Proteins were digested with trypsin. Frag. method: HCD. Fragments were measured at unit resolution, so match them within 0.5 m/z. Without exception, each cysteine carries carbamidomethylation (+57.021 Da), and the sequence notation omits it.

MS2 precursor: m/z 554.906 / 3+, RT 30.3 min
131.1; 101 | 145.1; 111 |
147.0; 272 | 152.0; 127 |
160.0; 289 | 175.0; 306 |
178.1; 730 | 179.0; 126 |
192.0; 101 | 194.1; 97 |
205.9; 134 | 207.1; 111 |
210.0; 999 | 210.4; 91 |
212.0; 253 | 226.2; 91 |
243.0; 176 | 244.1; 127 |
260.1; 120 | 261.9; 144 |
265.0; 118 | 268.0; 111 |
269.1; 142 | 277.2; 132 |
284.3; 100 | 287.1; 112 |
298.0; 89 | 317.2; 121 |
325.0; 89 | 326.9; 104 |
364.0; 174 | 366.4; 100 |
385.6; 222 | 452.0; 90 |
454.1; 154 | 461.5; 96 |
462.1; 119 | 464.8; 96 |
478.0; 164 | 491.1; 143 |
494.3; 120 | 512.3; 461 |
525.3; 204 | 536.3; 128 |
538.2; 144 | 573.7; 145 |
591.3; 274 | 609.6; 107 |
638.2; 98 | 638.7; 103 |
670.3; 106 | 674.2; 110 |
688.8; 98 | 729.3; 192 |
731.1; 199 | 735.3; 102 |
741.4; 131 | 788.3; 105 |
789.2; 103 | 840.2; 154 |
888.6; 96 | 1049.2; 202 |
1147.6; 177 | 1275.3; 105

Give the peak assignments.
147.0 y(1); 261.9 y(2); 478.0 y(4); 591.3 y(5); 1147.6 y(9); 609.6 y(10)++; 1275.3 y(11); 638.7 y(11)++; 674.2 y(12)++; 731.1 y(13)++; 317.2 b(3); 175.0 a(2)

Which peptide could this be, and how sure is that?
MANAGAVCCHLSEDK [confident]

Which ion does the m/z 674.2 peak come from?
The m/z 674.2 peak is y(12)++, meaning the last 12 residues (AGAVCCHLSEDK), charge 2+.

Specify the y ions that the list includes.
y1, y2, y4, y5, y9, y10, y11, y12 and y13.

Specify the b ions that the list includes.
b3.

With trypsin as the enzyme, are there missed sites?
Missed cleavages: none.